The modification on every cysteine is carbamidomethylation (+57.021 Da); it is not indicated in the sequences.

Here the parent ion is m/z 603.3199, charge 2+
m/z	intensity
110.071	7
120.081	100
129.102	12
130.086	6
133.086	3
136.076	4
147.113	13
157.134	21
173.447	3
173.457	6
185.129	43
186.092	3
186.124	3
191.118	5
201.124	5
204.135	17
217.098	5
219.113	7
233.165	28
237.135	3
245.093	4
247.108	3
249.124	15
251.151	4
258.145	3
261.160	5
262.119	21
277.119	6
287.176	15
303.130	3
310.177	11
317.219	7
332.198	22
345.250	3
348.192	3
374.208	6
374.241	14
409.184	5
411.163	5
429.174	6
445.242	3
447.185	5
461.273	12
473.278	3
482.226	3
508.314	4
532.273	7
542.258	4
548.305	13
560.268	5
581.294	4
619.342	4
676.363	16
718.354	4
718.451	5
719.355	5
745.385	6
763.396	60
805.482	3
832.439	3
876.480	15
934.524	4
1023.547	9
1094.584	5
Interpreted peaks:
| m/z | ion |
|---|---|
| 110.07 | Imm-H |
| 120.08 | Imm-F |
| 129.10 | y1-H2O |
| 130.09 | y1-NH3 |
| 136.08 | Imm-Y |
| 147.11 | y1 |
| 245.09 | b2-NH3 |
| 262.12 | b2 |
| 310.18 | y2 |
| 409.18 | int(HVGD) |
| 482.23 | y4 |
| 581.29 | y5 |
| 718.35 | y6 |
Candidate: FNIIHVGDYK - firm, 99%
Mods: none
Chemical formula: C57H84N14O15
Theoretical neutral mass: 1204.6241 Da
Mass error: +1.0 ppm
Bond coverage: 6 of 9
Source protein: Signal peptide peptidase SppA, 67K type (sppA, D5REW1)
Residues: 197-206
Measured neutral mass: 1204.625 Da

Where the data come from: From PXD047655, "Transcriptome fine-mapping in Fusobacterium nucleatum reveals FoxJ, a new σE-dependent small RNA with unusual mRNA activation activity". The sample was taken from Fusobacterium nucleatum subsp. nucleatum ATCC 23726. The sample: strain: ATCC 23726; material: cells; genome: NZ_CP028109.1. Digested with trypsin. For these measurements the instrument was Orbitrap Fusion and fragmentation was done by HCD.